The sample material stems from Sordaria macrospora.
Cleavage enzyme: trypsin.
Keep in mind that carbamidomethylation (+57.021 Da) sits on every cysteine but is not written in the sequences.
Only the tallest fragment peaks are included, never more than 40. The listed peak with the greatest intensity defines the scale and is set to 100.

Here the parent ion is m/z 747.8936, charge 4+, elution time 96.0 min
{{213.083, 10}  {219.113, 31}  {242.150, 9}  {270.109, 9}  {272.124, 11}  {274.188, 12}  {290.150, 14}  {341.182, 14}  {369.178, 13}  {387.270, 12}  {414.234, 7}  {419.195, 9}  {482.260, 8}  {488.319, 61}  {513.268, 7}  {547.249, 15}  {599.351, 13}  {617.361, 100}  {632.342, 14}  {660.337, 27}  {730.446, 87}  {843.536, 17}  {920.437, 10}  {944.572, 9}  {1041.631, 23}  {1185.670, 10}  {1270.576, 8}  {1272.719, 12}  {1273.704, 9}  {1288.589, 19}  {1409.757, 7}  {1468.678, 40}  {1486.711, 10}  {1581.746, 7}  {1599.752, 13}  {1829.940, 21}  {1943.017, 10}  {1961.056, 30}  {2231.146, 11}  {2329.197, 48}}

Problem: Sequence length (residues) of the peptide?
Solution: 28 residues.

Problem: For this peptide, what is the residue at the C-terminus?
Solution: Arginine (R)

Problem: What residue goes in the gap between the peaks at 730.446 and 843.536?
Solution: Observed difference: 113.090. Matching residue: leucine or isoleucine (L/I). Residue mass: 113.084.

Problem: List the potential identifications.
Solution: AFAEAGLPDGVIQYFHSGSPTIIETIVR
Confidence: 0.99

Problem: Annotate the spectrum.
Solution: 219.11 b2, 242.15 IQ internal, 270.11 PDG internal, 272.12 AEA internal, 274.19 y2, 290.15 b3, 369.18 PDGV internal, 387.27 y3, 419.20 b4, 482.26 PDGVI internal, 488.32 y4, 547.25 b6, 599.35 y5-H2O, 617.36 y5, 632.34 a7, 660.34 b7, 730.45 y6, 843.54 y7, 944.57 y8, 1041.63 y9, 1185.67 y11, 1272.72 y12, 1409.76 y13, 1829.94 y16-H2O, 1943.02 y17-H2O, 1961.06 y17, 2329.20 y21

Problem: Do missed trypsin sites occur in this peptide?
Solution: None.